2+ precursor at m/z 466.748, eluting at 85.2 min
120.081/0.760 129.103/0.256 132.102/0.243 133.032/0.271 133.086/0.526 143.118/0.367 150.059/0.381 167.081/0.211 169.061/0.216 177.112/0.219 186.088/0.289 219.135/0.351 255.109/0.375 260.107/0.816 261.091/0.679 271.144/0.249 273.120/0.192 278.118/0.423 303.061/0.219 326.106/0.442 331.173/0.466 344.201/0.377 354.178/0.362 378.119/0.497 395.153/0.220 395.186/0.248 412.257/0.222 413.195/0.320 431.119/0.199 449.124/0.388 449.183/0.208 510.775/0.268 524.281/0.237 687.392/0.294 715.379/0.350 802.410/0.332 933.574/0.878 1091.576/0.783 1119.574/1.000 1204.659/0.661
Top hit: GQSVIGLQM
Confidence: 99%
PTMs: none; Theoretical neutral mass: 931.4797 Da; Bond coverage: 4 of 8; From protein: Calponin-3 (CNN3, Q15417); Residues: 160-168; Organism: Homo sapiens; Observed mass: 931.481 Da; Residues the ladder does not order: G1-Q2, V4-L7
Marked peaks:
150.06,y1
169.06,b2-NH3
186.09,b2
255.11,b3-H2O
260.11,y2-H2O
261.09,y2-NH3
273.12,b3
278.12,y2
354.18,b4-H2O
524.28,b6-H2O

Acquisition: The sample under study is from Homo sapiens. Recorded for this sample: material: primary tumor tissue (colon); clinical group: mucinous adenocarcinoma; extract: HLA class I peptides (W6/32 immunoprecipitation). No protease was used to prepare these peptides. For these measurements the instrument was Orbitrap Ascend.